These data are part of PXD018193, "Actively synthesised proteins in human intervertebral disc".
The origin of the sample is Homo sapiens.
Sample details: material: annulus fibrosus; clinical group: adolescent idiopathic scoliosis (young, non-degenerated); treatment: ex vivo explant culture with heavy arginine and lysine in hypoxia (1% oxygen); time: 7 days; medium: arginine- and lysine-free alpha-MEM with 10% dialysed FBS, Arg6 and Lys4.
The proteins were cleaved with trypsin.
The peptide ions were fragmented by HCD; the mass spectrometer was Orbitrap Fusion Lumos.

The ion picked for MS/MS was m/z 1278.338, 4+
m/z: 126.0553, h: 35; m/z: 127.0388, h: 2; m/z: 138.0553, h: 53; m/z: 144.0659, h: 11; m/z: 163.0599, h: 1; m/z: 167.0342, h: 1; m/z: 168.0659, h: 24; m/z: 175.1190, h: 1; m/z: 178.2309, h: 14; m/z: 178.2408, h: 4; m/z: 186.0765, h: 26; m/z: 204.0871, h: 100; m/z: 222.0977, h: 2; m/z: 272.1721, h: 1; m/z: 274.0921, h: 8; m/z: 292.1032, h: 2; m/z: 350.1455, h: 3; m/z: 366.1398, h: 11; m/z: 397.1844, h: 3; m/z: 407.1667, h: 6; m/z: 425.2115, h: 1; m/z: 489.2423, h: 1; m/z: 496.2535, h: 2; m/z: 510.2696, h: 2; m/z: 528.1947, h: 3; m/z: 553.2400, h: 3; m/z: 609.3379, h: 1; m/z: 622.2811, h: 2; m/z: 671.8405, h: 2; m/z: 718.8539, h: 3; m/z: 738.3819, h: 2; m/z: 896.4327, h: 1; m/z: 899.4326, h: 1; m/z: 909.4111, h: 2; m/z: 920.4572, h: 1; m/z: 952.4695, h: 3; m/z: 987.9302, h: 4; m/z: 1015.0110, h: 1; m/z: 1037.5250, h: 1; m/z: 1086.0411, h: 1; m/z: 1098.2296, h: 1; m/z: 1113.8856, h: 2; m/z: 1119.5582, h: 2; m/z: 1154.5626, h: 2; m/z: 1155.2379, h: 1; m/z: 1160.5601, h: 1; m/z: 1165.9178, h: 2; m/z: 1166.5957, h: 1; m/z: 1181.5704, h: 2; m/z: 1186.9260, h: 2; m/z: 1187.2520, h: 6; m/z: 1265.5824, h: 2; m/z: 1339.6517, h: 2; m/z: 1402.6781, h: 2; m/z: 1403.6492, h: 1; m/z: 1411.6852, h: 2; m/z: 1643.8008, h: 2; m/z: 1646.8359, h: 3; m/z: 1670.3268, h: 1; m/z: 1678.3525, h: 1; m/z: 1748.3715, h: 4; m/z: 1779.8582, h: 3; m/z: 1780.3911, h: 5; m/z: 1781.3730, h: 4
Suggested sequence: VPNNALEGLENLTALYLQHNEIQEVGSSM(ox)R plus an N-glycan near 1753 Da; its composition is open, taking the precursor as the M+2 isotope peak, strong, 90%
Measured neutral mass: 5109.323 Da
Peak labels:
m/z: 126.0553, h: 35, label: n/a; m/z: 127.0388, h: 2, label: n/a; m/z: 138.0553, h: 53, label: oxonium HexNAc fragment; m/z: 144.0659, h: 11, label: oxonium HexNAc fragment; m/z: 163.0599, h: 1, label: n/a; m/z: 167.0342, h: 1, label: n/a; m/z: 168.0659, h: 24, label: oxonium HexNAc-2H2O; m/z: 175.1190, h: 1, label: y1+; m/z: 178.2309, h: 14, label: n/a; m/z: 178.2408, h: 4, label: n/a; m/z: 186.0765, h: 26, label: oxonium HexNAc-H2O; m/z: 204.0871, h: 100, label: oxonium HexNAc; m/z: 222.0977, h: 2, label: n/a; m/z: 272.1721, h: 1, label: n/a; m/z: 274.0921, h: 8, label: n/a; m/z: 292.1032, h: 2, label: n/a; m/z: 350.1455, h: 3, label: n/a; m/z: 366.1398, h: 11, label: oxonium HexHexNAc; m/z: 397.1844, h: 3, label: PNNA internal; m/z: 407.1667, h: 6, label: n/a; m/z: 425.2115, h: 1, label: b4+; m/z: 489.2423, h: 1, label: y5-CH4SO+; m/z: 496.2535, h: 2, label: b5+; m/z: 510.2696, h: 2, label: PNNAL internal; m/z: 528.1947, h: 3, label: oxonium Hex2HexNAc; m/z: 553.2400, h: 3, label: y5+; m/z: 609.3379, h: 1, label: b6+; m/z: 622.2811, h: 2, label: n/a; m/z: 671.8405, h: 2, label: n/a; m/z: 718.8539, h: 3, label: n/a; m/z: 738.3819, h: 2, label: b7+; m/z: 896.4327, h: 1, label: n/a; m/z: 899.4326, h: 1, label: n/a; m/z: 909.4111, h: 2, label: y8+; m/z: 920.4572, h: 1, label: n/a; m/z: 952.4695, h: 3, label: n/a; m/z: 987.9302, h: 4, label: n/a; m/z: 1015.0110, h: 1, label: n/a; m/z: 1037.5250, h: 1, label: b10+; m/z: 1086.0411, h: 1, label: n/a; m/z: 1098.2296, h: 1, label: n/a; m/z: 1113.8856, h: 2, label: n/a; m/z: 1119.5582, h: 2, label: n/a; m/z: 1154.5626, h: 2, label: n/a; m/z: 1155.2379, h: 1, label: n/a; m/z: 1160.5601, h: 1, label: n/a; m/z: 1165.9178, h: 2, label: n/a; m/z: 1166.5957, h: 1, label: n/a; m/z: 1181.5704, h: 2, label: n/a; m/z: 1186.9260, h: 2, label: Y1+++; m/z: 1187.2520, h: 6, label: Y1+++ iso1; m/z: 1265.5824, h: 2, label: y11+; m/z: 1339.6517, h: 2, label: n/a; m/z: 1402.6781, h: 2, label: n/a; m/z: 1403.6492, h: 1, label: n/a; m/z: 1411.6852, h: 2, label: n/a; m/z: 1643.8008, h: 2, label: y14+; m/z: 1646.8359, h: 3, label: n/a; m/z: 1670.3268, h: 1, label: n/a; m/z: 1678.3525, h: 1, label: Y0++; m/z: 1748.3715, h: 4, label: n/a; m/z: 1779.8582, h: 3, label: Y1++; m/z: 1780.3911, h: 5, label: n/a; m/z: 1781.3730, h: 4, label: n/a